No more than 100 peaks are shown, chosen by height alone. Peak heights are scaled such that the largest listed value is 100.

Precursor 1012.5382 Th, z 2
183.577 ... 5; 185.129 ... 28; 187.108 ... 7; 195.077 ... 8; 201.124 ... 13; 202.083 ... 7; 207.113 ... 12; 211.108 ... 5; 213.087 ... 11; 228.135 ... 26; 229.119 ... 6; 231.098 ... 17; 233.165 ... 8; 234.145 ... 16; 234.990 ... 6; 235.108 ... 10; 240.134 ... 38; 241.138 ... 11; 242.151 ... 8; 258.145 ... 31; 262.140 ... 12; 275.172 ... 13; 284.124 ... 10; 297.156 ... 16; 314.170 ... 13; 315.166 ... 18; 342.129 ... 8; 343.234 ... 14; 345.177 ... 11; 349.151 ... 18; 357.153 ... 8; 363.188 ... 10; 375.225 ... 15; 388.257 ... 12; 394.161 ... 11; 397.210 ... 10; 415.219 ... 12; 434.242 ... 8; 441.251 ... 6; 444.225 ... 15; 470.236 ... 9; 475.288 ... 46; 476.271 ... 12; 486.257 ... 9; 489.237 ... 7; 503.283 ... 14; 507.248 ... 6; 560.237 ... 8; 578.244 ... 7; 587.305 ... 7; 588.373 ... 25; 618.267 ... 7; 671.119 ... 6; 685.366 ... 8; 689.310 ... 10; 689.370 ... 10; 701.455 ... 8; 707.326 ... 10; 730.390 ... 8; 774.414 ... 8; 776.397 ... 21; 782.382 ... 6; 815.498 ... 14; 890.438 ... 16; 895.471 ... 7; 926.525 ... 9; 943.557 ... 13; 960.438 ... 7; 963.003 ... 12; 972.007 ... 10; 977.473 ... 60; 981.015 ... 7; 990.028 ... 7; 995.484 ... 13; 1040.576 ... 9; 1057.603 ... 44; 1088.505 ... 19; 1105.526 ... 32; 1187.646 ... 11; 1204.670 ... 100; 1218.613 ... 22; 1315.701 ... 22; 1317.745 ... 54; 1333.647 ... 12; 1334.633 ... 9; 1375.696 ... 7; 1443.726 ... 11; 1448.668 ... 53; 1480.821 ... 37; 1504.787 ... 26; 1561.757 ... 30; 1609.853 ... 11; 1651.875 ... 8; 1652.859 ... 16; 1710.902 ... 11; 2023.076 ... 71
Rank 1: LAETEYLFNQNLLSLQK
Certainty: 99%
PTMs: none; Molecular formula: C92H146N22O29; Mass error: -0.4 ppm; From protein: Exocyst complex component SEC3 (SEC3, P33332); Protein positions: 653-669; Taxon: Saccharomyces cerevisiae; Precursor neutral mass: 2023.062 Da
Explained peaks: 275.172 is y2 +QK, 388.257 is y3 +L, 475.288 is y4 +S, 588.373 is y5 +L, 701.455 is y6 +L, 815.498 is y7 +N, 943.557 is y8 +Q, 1057.603 is y9 +N, 1204.670 is y10 +F, 1317.745 is y11 +L, 1480.821 is y12 +Y, 1609.853 is y13 +E, 1710.902 is y14 +T, 185.129 is b2 +LA, 314.170 is b3 +E, 415.219 is b4 +T, 707.326 is b6 +EY, 258.145 is y2-NH3, 926.525 is y8-NH3, 1040.576 is y9-NH3, 1187.646 is y10-NH3, 397.210 is b4-H2O, 689.310 is b6-H2O, 357.153 is int NQN, 394.161 is int TEY, 470.236 is int NQNL, 507.248 is int TEYL

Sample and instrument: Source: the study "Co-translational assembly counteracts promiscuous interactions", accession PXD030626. The biological source of the sample is Saccharomyces cerevisiae. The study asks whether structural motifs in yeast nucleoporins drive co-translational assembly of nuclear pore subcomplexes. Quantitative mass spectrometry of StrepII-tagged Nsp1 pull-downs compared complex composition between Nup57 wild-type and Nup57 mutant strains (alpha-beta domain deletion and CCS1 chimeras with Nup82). Experimental condition: material: affinity pull-down eluate. Digested with trypsin. Instrument for these spectra: Orbitrap Fusion Lumos. Where isotope peaks gave a fragment's charge, it was converted to its singly charged m/z.